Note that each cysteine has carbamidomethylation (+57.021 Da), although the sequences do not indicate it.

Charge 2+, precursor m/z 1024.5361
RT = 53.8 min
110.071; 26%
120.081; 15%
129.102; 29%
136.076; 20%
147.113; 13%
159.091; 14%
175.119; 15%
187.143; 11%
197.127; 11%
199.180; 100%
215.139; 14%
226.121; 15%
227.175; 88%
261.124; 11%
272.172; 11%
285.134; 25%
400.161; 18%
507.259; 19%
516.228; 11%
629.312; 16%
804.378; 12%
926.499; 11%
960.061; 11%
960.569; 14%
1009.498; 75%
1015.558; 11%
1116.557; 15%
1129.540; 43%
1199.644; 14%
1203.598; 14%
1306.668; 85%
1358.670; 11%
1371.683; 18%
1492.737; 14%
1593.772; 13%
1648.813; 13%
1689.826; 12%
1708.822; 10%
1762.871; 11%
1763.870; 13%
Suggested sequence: ILIDTGEPSIPEYISCLK
Estimated confidence: 99%
Alternative assignments: none found
Mods: only the fixed ones | Chemical formula: C92H150N20O30S | Mass error: +1.4 ppm | Bond coverage: 8 of 17 | Protein: Endoribonuclease LACTB2 (LACTB2, Q1LZ83) | Observed mass: 2047.058 Da | Order not fixed by the main ion series: G6-E7, P8-I10, P11-I14, S15-L17
Fragment ions: 129.102 (y1-H2O+), 136.076 (Imm-Y), 147.113 (y1+), 199.180 (a2+), 227.175 (b2+), 507.259 (y4+), 1009.498 (y8+), 1306.668 (y11+), 1492.737 (y13+), 1593.772 (y14+), 1708.822 (y15+)

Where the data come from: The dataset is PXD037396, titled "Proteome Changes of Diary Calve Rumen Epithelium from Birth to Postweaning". Sample source (organism): Bos taurus. Conditions of this sample: strain: Holstein; material: rumen epithelium. Enzyme: trypsin. Instrument used: Q Exactive HF. Fragmentation used: HCD.